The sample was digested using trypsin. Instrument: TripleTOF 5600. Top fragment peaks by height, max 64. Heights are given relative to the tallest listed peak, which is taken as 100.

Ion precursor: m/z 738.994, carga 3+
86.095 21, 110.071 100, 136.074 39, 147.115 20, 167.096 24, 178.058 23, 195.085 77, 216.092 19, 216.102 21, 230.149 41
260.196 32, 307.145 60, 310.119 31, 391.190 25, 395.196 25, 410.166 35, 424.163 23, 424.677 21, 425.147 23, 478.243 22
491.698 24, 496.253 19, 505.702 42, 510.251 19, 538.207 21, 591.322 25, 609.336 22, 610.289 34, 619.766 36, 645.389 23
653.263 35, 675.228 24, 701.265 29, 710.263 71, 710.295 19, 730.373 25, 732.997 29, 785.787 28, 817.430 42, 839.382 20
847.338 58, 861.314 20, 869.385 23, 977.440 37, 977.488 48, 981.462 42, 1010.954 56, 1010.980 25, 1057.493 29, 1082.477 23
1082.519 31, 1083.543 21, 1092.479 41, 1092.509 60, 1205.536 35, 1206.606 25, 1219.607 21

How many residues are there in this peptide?
It contains 20 residues.

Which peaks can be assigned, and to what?
y1+ = 147.115 | y2+ = 260.196 | y6+ = 645.389 | y8+ = 817.430 | y9+ = 977.488 | y10+ = 1092.509 | y15++ = 839.382 | y18++ = 1010.954 | b2+ = 195.085 | b3+ = 310.119 | b4+ = 425.147 | b7+ = 710.263 | b8+ = 847.338 | b8++ = 424.163 | b9++ = 505.702 | b11++ = 619.766 | b14++ = 785.787 | a2+ = 167.096 | prec-H2O+++ = 732.997 | imm(L/I) = 86.095 | imm(H) = 110.071 | imm(Y) = 136.074

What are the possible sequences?
GHDDLGDHYLDC(cam)GDLSNALK, confident